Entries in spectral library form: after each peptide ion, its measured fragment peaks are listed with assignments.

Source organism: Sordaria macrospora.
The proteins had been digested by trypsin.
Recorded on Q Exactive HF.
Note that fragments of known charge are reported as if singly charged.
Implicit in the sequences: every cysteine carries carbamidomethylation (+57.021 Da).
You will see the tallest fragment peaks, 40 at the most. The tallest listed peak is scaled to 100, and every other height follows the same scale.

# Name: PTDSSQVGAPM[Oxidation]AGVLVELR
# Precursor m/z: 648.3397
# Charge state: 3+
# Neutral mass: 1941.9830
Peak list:
> 145.10=25
> 147.11=9
> 153.10=30
> 155.08=9
> 171.11=10 a2
> 175.12=28 y1
> 181.10=33 b2-H2O
> 185.09=43
> 204.13=11
> 213.16=9
> 222.12=11
> 226.12=11 internal GAP
> 245.10=100
> 261.16=32
> 268.13=64
> 286.14=24 a3
> 288.20=48 y2
> 314.13=19 b3
> 316.13=24 internal APM[Oxidation]
> 339.17=65
> 357.18=12
> 373.15=8 internal GAPM[Oxidation]
> 374.24=8
> 401.16=9 b4
> 461.27=38
> 516.32=12 y4
> 574.36=8
> 616.26=12 b6
> 629.40=57 y5
> 711.41=22
> 728.47=8 y6
> 785.49=37 y7
> 826.44=29
> 856.53=58 y8
> 857.52=10
> 939.52=22
> 940.54=9
> 1010.57=10
> 1036.61=21
> 1571.55=9
//
Confidence in the match: highly likely, 90%

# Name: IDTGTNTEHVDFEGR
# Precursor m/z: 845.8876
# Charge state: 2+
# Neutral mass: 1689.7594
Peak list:
> 145.22=4
> 159.08=7 internal TG
> 169.51=4
> 175.12=24 y1
> 178.95=4
> 183.11=7
> 199.07=6 internal DT-H2O
> 201.12=17 a2
> 202.08=4
> 216.10=10 internal TN
> 217.08=7 internal DT
> 223.67=15
> 229.12=36 b2
> 232.14=100 y2
> 244.09=8
> 256.10=5
> 361.18=14 y3
> 486.22=7 y8-NH3^2+
> 508.25=70 y4
> 623.28=49 y5
> 722.35=38 y6
> 859.41=57 y7
> 955.41=5
> 970.41=5
> 988.45=26 y8
> 1089.49=14 y9
> 1203.53=12 y10
//
Confidence in the match: almost certain, 99%